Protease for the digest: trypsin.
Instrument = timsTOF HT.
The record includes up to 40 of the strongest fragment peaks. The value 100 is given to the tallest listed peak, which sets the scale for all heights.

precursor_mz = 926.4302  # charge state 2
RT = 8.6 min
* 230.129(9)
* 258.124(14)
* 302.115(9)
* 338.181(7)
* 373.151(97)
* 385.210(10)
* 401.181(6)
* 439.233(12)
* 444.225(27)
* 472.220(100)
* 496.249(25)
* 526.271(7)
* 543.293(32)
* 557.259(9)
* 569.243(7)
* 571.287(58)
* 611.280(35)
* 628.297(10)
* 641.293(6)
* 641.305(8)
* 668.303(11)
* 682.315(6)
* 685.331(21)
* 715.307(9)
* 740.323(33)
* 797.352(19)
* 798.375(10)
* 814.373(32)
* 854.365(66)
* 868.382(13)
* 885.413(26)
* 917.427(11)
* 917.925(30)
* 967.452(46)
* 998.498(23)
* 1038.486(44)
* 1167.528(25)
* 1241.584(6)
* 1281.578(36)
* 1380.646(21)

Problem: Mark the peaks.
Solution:
230.129,a2
258.124,b2
302.115,int WD
338.181,y2
373.151,b3
401.181,int WDV
439.233,y3
444.225,a4
472.220,b4
496.249,y4
543.293,a5
571.287,b5
611.280,y5
641.293,y11^2+
668.303,b6-NH3
682.315,y12-NH3^2+
685.331,b6
740.323,y6
797.352,b7-NH3
814.373,b7
854.365,y7
868.382,b8-NH3
885.413,b8
917.427,precursor-H2O^2+
917.925,precursor-NH3^2+
967.452,y8
998.498,b9
1038.486,y9
1167.528,y10
1241.584,b11
1281.578,y11
1380.646,y12

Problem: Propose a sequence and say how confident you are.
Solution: AWDVVNEALNEDGTYR
Reliability: 99%

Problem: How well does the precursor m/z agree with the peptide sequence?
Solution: The expected m/z is 926.4290, making the error +1.3 ppm.